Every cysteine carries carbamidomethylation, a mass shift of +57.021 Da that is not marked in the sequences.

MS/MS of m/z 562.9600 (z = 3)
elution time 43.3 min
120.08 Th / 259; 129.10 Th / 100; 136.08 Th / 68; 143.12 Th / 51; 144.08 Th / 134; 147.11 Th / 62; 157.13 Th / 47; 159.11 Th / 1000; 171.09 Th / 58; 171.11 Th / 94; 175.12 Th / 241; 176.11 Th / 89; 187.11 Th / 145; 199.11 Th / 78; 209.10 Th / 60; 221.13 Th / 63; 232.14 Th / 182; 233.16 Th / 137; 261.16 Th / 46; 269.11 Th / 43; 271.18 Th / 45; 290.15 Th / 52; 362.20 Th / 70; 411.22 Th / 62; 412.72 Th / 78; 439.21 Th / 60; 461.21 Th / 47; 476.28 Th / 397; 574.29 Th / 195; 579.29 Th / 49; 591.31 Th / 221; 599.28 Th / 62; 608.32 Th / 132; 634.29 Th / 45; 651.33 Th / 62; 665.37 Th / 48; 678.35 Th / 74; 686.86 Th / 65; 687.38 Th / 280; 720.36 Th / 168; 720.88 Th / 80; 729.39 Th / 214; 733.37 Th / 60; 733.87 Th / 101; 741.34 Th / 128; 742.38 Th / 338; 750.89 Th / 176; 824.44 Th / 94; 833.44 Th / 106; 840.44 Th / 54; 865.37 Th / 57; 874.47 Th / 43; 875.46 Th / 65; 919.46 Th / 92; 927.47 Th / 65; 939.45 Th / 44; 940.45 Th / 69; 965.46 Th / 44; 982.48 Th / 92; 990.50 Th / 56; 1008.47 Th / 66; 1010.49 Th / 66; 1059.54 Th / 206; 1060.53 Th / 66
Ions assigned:
- 175.12: y1
- 476.28: y4
- 591.31: y5
- 720.36: y6
- 833.44: y7
- 1059.54: y9
- 608.32: y10^2
- 750.89: y12^2
- 187.11: b2
- 271.18: y2-17
- 742.38: y12-17^2
- 159.11: a2
Possible sequences:
- SVQ(deam)RRPELEDSTLR, very likely, 85%
Mods: deamidation on Q3 | Formula: C69H119N23O26 | Precursor mass error: -6.8 ppm | Matched intensity: 42% | Bonds covered: 8 of 13 | Taxon: Homo sapiens | Measured neutral mass: 1685.858 Da

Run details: Derived from Homo sapiens. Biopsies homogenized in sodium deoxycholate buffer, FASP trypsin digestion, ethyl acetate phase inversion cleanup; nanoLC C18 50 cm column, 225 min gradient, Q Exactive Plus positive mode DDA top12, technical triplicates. Method used for fragmentation: HCD.